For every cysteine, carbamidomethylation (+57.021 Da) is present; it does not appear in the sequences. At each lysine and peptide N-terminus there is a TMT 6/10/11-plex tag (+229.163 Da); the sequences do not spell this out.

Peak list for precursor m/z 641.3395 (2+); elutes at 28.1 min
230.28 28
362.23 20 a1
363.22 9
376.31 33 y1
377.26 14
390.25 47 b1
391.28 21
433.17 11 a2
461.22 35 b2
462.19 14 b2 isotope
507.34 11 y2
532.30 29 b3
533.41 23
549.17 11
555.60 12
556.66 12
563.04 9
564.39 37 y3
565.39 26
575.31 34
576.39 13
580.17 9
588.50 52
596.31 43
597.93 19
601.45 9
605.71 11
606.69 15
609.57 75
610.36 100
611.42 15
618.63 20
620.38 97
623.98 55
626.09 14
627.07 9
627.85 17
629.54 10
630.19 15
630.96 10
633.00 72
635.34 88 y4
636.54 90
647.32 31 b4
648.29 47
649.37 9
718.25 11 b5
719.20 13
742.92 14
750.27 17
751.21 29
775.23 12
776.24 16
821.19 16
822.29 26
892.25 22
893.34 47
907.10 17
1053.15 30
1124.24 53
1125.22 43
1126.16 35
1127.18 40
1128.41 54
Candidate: CAADAGMK (high)
Formula: C47[13C]8H94N12[15N]2O16S2
Mass error: +1.7 ppm
Backbone bonds with an ion: 7 of 7
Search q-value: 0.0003
Source protein: Lysophosphatidylserine lipase ABHD12 (ABHD12, Q8N2K0)
Taxon: Homo sapiens
Observed mass: 1280.664 Da

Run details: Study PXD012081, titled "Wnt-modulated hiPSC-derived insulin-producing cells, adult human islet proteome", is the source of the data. The sample is from Homo sapiens. The sample: run type: fraction series; material: hiPSC-derived pancreatic endocrine cells and adult pancreatic islets (mixed in TMT pool); extract: basic pH reversed-phase peptide fraction. Proteins were digested with trypsin. Instrument used: Orbitrap Fusion. Fragmentation used: CID. MS2 resolution: low (0.5 m/z tolerance).